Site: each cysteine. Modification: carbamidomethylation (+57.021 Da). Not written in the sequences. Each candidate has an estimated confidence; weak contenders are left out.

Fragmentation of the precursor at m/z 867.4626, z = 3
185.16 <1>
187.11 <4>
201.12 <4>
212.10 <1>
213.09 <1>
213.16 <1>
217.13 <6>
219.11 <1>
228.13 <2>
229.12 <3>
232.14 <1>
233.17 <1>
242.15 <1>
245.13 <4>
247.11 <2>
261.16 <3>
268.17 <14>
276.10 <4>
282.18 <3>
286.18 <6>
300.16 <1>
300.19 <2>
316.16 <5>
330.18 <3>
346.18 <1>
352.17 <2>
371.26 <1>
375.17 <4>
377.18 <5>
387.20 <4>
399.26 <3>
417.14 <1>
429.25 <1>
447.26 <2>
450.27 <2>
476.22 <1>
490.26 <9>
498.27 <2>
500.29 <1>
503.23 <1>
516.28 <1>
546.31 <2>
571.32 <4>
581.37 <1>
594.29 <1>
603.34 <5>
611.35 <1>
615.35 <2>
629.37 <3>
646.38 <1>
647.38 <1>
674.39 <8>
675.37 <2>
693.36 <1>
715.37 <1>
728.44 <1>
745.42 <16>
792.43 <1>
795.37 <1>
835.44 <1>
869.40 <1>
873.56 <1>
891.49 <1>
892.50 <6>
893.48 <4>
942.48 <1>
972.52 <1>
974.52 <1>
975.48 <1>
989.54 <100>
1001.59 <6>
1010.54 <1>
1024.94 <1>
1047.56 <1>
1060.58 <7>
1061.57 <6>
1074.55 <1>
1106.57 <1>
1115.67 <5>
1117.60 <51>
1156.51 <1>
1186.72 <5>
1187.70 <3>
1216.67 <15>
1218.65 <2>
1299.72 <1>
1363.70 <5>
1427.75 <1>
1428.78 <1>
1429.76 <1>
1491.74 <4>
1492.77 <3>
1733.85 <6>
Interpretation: VSVIFSLYTVGAM[+15.9949]VGAPFAAILSDR
Confidence: very high
PTMs: oxidation on M13; Monoisotopic mass: 2599.3720 Da; Mass error: -2.3 ppm; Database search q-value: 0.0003; From protein: Major facilitator superfamily (MFS) profile domain-containing protein (SMACR_01480, A0A8S8ZND5); Residues: 114-138; Measured neutral mass: 2599.366 Da
Peaks accounted for:
int(VI-CO): 185.16
b2: 187.11
int(SL): 201.12
int(VI): 213.16
int(PF-CO): 217.13
int(FA): 219.11
int(VGA): 228.13
int(IF-CO): 233.17
int(PF): 245.13
int(M[+15.9949]V): 247.11
int(IF): 261.16
b3-H2O: 268.17
int(GAM[+15.9949]): 276.10
int(SVI-H2O): 282.18
b3: 286.18
int(SVI): 300.19
int(APF): 316.16
a4: 371.26
int(VGAM[+15.9949]): 375.17
y3: 377.18
int(APFA): 387.20
b4: 399.26
int(SVIF): 447.26
y4: 490.26
int(PFAAI): 500.29
y5: 603.34
b6-H2O: 615.35
y6: 674.39
b7-H2O: 728.44
y7: 745.42
b8-H2O: 891.49
y8: 892.50
y9-NH3: 972.52
y9: 989.54
b9: 1010.54
y10: 1060.58
y11: 1117.60
y12: 1216.67
y13: 1363.70
y15: 1491.74

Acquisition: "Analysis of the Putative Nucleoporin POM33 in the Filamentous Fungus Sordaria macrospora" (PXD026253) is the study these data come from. This one is from Sordaria macrospora. Sample conditions: material: mycelium; medium: biomalt maize medium (BMM), liquid; time: 3 days growth; extract: anti-TagRFP-T pulldown, in-gel tryptic digest. Cleaved with trypsin. Measurements were performed with Q Exactive HF as the instrument. These are deconvoluted peaks, so an ion of higher charge, the precursor included, can appear at its 1+ m/z.